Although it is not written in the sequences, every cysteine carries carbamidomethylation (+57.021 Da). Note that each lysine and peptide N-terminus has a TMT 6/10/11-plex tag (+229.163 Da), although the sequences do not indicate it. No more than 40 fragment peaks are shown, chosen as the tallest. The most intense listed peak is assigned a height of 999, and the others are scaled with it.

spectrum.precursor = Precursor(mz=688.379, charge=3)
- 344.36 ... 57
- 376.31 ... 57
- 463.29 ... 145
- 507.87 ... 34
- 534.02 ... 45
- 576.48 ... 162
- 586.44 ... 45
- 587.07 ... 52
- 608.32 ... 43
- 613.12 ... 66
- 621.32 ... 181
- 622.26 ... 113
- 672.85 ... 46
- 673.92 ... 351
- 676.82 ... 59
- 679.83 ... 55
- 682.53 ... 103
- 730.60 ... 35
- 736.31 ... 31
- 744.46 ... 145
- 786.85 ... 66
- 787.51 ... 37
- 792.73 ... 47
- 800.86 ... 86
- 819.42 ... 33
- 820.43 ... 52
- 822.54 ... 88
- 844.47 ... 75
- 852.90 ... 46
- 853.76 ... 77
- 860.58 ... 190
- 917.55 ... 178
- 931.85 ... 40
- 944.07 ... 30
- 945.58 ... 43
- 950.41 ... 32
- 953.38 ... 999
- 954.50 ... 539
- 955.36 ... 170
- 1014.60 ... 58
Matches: not identified
Observed mass: 2062.115 Da

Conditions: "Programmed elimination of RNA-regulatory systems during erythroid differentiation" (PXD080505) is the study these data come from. Species in the dataset: Homo sapiens and Mus musculus. The sample: material: sorted blood reticulocytes; method: TMT multiplexed, SPS-MS3 with FAIMS; fraction: BPRP fraction 05. Protease used: trypsin. The peptide ions were fragmented by CID. MS2 resolution: low (0.5 m/z tolerance).